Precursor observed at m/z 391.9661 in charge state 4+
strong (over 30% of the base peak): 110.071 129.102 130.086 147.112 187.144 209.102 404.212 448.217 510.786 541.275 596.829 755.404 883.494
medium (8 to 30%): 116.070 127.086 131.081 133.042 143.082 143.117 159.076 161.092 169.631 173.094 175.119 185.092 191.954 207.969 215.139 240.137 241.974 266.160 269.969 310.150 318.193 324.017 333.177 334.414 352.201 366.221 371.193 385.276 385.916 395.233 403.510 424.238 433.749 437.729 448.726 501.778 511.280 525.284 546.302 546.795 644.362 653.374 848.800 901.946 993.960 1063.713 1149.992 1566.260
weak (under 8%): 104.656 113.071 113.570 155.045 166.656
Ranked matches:
* ASTLTAHKTIHAGEK: 99%
Modified residues: none; Elemental formula: C67H113N21O22; Intensity explained: 47%; Precursor neutral mass: 1563.835 Da
Fragment annotation: 147.112 is y1, 333.177 is y3, 404.212 is y4, 541.275 is y5, 755.404 is y7, 883.494 is y8, 510.786 is y9²⁺, 546.302 is y10²⁺, 596.829 is y11²⁺, 653.374 is y12²⁺, 159.076 is b2, 129.102 is y1-H2O, 130.086 is y1-NH3, 501.778 is y9-H2O²⁺, 644.362 is y12-H2O²⁺, 131.081 is a2, 310.150 is int. TAH, 352.201 is int. TIH, 110.071 is imm H

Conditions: Conditions of this sample: run type: standard. Fragmentation used: HCD. Source: synthetic peptides.